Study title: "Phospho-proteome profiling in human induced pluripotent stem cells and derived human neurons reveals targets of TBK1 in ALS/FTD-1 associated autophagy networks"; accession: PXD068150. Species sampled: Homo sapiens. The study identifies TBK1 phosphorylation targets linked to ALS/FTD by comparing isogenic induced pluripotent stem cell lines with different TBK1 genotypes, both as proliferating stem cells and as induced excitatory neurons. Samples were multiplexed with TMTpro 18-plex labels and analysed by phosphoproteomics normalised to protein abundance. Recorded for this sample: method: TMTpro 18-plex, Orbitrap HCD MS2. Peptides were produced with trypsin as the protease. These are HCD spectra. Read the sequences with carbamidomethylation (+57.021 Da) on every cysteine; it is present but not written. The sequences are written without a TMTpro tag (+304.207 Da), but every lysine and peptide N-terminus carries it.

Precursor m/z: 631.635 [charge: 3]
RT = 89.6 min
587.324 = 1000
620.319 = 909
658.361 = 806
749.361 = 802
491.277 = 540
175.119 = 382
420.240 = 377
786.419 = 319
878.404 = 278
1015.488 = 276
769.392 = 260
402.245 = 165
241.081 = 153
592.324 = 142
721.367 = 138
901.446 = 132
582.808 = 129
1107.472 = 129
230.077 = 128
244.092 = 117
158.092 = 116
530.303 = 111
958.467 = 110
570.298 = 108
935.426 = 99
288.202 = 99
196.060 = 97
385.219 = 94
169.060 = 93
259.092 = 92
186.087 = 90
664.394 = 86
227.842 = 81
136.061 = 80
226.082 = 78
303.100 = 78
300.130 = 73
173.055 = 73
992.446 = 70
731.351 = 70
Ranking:
#1 DAEEEGGDQAGQNIR, 0.99
Mods: only the fixed ones
Molecular formula: C69[13C]7H122N22[15N]2O32
Monoisotopic mass: 1891.8833 Da
Matched intensity: 92%
Bonds covered: 14 of 14
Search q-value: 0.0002
Source protein: Pre-mRNA-splicing factor ATP-dependent RNA helicase PRP16 (DHX38, Q92620)
Location: 91-105
Order not shown by the fragments: none
Assignments:
587.324 = 1000 <y5>
620.319 = 909 <b3>
658.361 = 806 <y6>
749.361 = 802 <b4>
491.277 = 540 <b2>
175.119 = 382 <y1>
420.240 = 377 <b1>
786.419 = 319 <y7>
878.404 = 278 <b5>
1015.488 = 276 <y10>
769.392 = 260 <y7-NH3>
402.245 = 165 <y3>
241.081 = 153 <int(EE-H2O)>
592.324 = 142 <a3>
721.367 = 138 <a4>
901.446 = 132 <y8>
582.808 = 129 <none>
1107.472 = 129 <b8>
230.077 = 128 <int(GGD)>
244.092 = 117 <int(DQ)>
158.092 = 116 <y1-NH3>
530.303 = 111 <y4>
958.467 = 110 <y9>
570.298 = 108 <y5-NH3>
935.426 = 99 <b6>
288.202 = 99 <y2>
196.060 = 97 <none>
385.219 = 94 <y3-NH3>
169.060 = 93 <none>
259.092 = 92 <int(EE)>
186.087 = 90 <int(GQ)>
664.394 = 86 <none>
227.842 = 81 <none>
136.061 = 80 <none>
226.082 = 78 <none>
303.100 = 78 <none>
300.130 = 73 <int(GQN)>
173.055 = 73 <int(GD)>
992.446 = 70 <b7>
731.351 = 70 <b4-H2O>